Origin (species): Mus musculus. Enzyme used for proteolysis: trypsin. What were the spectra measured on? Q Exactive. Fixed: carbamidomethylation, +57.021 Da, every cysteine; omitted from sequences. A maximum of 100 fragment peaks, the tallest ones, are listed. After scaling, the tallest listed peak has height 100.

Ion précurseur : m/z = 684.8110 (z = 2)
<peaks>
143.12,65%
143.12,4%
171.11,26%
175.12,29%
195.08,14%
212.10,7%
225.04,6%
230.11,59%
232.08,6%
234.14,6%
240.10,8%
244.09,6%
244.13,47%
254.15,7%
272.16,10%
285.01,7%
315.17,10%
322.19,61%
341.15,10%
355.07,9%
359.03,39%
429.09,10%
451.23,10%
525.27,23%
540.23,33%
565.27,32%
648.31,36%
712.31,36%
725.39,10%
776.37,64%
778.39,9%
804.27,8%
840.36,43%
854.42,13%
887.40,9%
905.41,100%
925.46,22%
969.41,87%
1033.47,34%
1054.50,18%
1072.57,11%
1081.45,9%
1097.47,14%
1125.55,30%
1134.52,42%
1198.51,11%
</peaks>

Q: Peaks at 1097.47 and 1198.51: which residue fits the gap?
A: The step is 101.04; threonine (T) has residue mass 101.05 and matches it.

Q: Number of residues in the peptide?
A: Length: 11 residues.

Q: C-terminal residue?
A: R = arginine.

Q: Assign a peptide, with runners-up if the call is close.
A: GITQEQM(ox)NEFR (99%)

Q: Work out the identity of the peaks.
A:
143.12	a(2)
171.11	b(2)
175.12	y(1)
212.10	int(TQ-18)
230.11	int(TQ)
244.09	int(NE)
254.15	b(3)-18
272.16	b(3)
322.19	y(2)
451.23	y(3)
540.23	y(8)-18^2+
565.27	y(4)
648.31	y(5)-64
712.31	y(5)
776.37	y(6)-64
840.36	y(6)
905.41	y(7)-64
969.41	y(7)
1033.47	y(8)-64
1097.47	y(8)
1134.52	y(9)-64
1198.51	y(9)

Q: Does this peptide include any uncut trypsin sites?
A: No, none.

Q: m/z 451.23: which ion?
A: mz=451.23; ion=y(3); description=the last 3 residues (EFR), charge 1+

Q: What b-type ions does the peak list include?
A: b2 and b3.

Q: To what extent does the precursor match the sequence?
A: The mass error is -4.8 ppm, as the calculated m/z is 684.8143.